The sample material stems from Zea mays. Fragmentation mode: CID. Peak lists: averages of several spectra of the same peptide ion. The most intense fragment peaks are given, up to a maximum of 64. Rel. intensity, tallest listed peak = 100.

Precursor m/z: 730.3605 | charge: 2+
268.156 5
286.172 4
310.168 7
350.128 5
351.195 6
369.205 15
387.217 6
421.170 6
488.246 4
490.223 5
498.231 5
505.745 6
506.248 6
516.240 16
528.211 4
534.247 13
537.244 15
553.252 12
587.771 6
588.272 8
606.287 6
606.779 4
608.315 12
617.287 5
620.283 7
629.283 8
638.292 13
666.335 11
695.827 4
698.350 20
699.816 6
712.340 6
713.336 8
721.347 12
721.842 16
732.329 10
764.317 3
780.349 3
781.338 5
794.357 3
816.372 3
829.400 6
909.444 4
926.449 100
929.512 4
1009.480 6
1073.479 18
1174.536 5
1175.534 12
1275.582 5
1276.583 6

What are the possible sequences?
ALTTM(ox)PYLNEYK (confidence 0.99)

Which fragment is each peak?
926.449 y7, 698.350 precursor-CH4SO++, 1073.479 y8, 516.240 b5-H2O, 721.842 precursor-NH3++, 537.244 y8++, 369.205 b4-H2O, 534.247 b5, 638.292 y10++, 553.252 y4, 721.347 precursor-H2O++, 666.335 y5, 588.272 y9++ isotope, 629.283 y10-H2O++, 310.168 y2, 1009.480 y8-CH4SO, 1276.583 y10 isotope, 587.771 y9++, 387.217 b4, 606.287 y10-CH4SO++, 829.400 y6, 617.287 int PYLNE, 1174.536 y9, 350.128 int TTM(ox), 1275.582 y10, 268.156 b3-H2O, 606.779 y10-CH4SO++ isotope, 286.172 b3, 488.246 int PYLN, 794.357 b7, 780.349 int PYLNEY

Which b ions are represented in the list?
b3, b4, b5 and b7.

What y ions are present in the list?
y2, y4, y5, y6, y7, y8, y9 and y10.

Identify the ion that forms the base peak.
What appears at m/z 926.449 is y7, namely the last 7 residues (PYLNEYK), charge 1+.